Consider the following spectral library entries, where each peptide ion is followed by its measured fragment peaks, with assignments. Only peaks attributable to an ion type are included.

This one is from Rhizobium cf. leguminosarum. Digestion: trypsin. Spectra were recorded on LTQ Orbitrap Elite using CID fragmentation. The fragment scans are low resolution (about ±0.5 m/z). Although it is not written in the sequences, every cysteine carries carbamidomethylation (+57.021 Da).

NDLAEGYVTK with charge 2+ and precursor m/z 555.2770
229.8	23	b2
325.0	3	b3-H2O
325.9	8	b3-NH3
343.0	63	b3
347.1	5	y3
386.0	2	a4
395.9	3	b4-H2O
396.9	5	b4-NH3
414.0	25	b4
415.0	5	b4+i
440.5	3	y8^2
498.1	6	y9^2
510.0	6	y4
511.1	3	y4+i
525.1	2	b5-H2O
526.1	6	b5-NH3
543.0	12	b5
544.1	2	b5+i
546.1	21	p-H2O^2
567.2	36	y5
568.0	7	y5+i
600.1	3	b6
678.2	2	y6-H2O
696.2	74	y6
697.2	17	y6+i
749.2	3	y7-H2O
763.2	5	b7
767.2	100	y7
768.2	34	y7+i
845.2	4	b8-NH3
862.2	4	b8
880.3	43	y8
881.3	16	y8+i
963.3	7	b9
964.4	2	b9+i
Conf.: very strong, 99%

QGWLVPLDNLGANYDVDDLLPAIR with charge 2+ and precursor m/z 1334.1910
456.0	56	y4
468.1	21	b4-NH3
567.0	27	b5-NH3
682.3	25	y6
797.3	18	y7
891.3	16	b8-H2O
1011.4	36	y9
1042.7	100	y19^2
1092.4	31	y20^2
1118.4	16	b10-H2O
1126.4	25	y10
1270.2	18	y23^2
1289.5	35	y11
1361.6	17	b13-NH3
1403.4	39	y12
1531.6	62	y14
1532.6	48	y14+i
1638.7	22	b15-H2O
1758.8	50	y16
1986.8	15	y18
1987.7	19	y18+i
Conf.: very strong, 99%

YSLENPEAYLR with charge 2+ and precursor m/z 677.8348
288.0	6	y2
346.0	12	b3-H2O
364.1	3	b3
431.5	5	y7^2
451.1	14	y3
451.9	3	y3+i
465.1	7	a4
475.1	5	b4-H2O
493.0	11	b4
494.0	3	b4+i
522.2	11	y4
523.2	4	y4+i
552.7	25	y9^2
589.1	8	b5-H2O
590.0	15	b5-NH3
596.2	6	y10^2
607.1	18	b5
608.2	4	b5+i
651.3	6	y5
668.7	11	p-H2O^2
748.3	100	y6
749.3	27	y6+i
816.2	4	b7-NH3
833.1	3	b7
862.3	54	y7
863.3	20	y7+i
887.2	3	b8-NH3
904.2	3	b8
991.3	30	y8
992.3	11	y8+i
1104.4	13	y9
1105.4	6	y9+i
1180.4	4	b10
Conf.: very strong, 99%

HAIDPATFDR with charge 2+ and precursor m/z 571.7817
180.9	8	a2
208.8	44	b2
304.0	13	b3-H2O
322.0	7	b3
437.0	60	y3 or b4
562.8	61	p-H2O^2
706.3	100	y6
707.3	27	y6+i
821.3	35	y7
822.2	10	y7+i
934.4	76	y8
935.4	30	y8+i
968.5	7	b9
969.4	4	b9+i
1005.4	20	y9
1006.4	12	y9+i
Conf.: very strong, 99%